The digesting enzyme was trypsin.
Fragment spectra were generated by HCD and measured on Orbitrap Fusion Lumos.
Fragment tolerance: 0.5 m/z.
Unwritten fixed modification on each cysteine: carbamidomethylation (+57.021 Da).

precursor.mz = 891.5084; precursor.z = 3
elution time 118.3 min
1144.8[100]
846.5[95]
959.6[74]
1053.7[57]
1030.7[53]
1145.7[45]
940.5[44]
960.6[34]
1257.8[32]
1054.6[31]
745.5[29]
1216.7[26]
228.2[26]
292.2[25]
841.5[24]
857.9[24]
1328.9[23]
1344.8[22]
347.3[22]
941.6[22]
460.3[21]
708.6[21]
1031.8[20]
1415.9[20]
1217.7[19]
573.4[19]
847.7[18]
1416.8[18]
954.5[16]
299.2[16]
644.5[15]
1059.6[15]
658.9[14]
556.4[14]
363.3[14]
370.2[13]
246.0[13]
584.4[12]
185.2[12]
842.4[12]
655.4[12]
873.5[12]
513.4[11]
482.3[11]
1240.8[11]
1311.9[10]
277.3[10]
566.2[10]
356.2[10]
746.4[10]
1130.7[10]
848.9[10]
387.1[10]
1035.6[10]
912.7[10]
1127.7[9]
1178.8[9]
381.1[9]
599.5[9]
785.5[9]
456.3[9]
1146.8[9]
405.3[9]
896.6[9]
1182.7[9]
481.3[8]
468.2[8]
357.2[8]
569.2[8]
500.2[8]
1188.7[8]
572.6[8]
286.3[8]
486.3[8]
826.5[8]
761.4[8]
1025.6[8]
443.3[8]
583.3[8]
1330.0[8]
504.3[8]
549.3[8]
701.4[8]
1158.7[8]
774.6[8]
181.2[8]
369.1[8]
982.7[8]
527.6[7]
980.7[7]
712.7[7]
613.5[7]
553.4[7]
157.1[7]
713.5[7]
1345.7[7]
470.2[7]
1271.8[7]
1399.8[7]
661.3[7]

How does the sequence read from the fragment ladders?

The neutral mass calculated from the precursor m/z 891.5084 and charge 3+ is 2671.503 Da.

y ladder (C-terminus first), start = water + proton (19.018):
y 347.3: +328.3 = a gap that this step does not resolve
y 460.3: +113.0 = L/I
y 573.4: +113.1 = L/I
y 644.5: +71.1 = A
y 745.5: +101.0 = T
y 846.5: +101.0 = T
y 959.6: +113.1 = L/I
y 1030.7: +71.1 = A
y 1144.8: +114.1 = N
y 1257.8: +113.0 = L/I
y 1328.9: +71.1 = A
Delta (MH+ - last y): 1343.6 = a gap that this step does not resolve

For the b series, read from the N-terminus and start from a proton (1.007):
b2 228.2: +227.2 = a mass that would fit A + R, or K/Q + V, or L/I + N
b4 456.3: +228.1 = a mass that would fit D + L/I, or E + V, or M + P, or N + N
b5 584.4: +128.1 = K/Q
b6 655.4: +71.0 = A
b 841.5: +186.1 = a mass that would fit W, or A + D, or E + G, or S + V
b 940.5: +99.0 = V
b 1053.7: +113.2 = L/I
b 1216.7: +163.0 = Y
b 1344.8: +128.1 = K/Q
b 1415.9: +71.1 = A

From these steps alone: [gap 227.2][gap 228.1](K/Q)A[gap 186.1]VLY(K/Q)ALNALTTALL[gap 328.3]. L = Leu or Ile.

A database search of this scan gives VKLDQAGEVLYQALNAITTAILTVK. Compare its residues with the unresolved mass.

VK accounts for the 227.2 gap (calc. 227.163).
LD accounts for the 228.1 gap (calc. 228.111).
GE accounts for the 186.1 gap (calc. 186.064).
TVK accounts for the 328.3 gap (calc. 328.211).
Calculated mass 2671.516 Da; observed 2671.503 Da.

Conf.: 0.99
Identified fragments: 228.2 (b2), 347.3 (y3), 443.3 (y4-NH3), 456.3 (b4), 460.3 (y4), 527.6 (b10++), 556.4 (y5-NH3 or a5), 573.4 (y5), 584.4 (b5), 644.5 (y6), 655.4 (b6), 708.6 (b13++), 745.5 (y7), 746.4 (y7 isotope), 841.5 (b8), 842.4 (b8 isotope), 846.5 (y8), 847.7 (y8 isotope), 940.5 (b9), 941.6 (b9 isotope), 959.6 (y9), 960.6 (y9 isotope), 1025.6 (a10), 1030.7 (y10), 1031.8 (y10 isotope), 1035.6 (b10-H2O), 1053.7 (b10), 1054.6 (b10 isotope), 1127.7 (y11-NH3), 1144.8 (y11), 1145.7 (y11 isotope), 1188.7 (a11), 1216.7 (b11), 1217.7 (b11 isotope), 1240.8 (y12-NH3), 1257.8 (y12), 1311.9 (y13-NH3), 1328.9 (y13), 1330.0 (y13 isotope), 1344.8 (b12), 1345.7 (b12 isotope), 1415.9 (b13), 1416.8 (b13 isotope)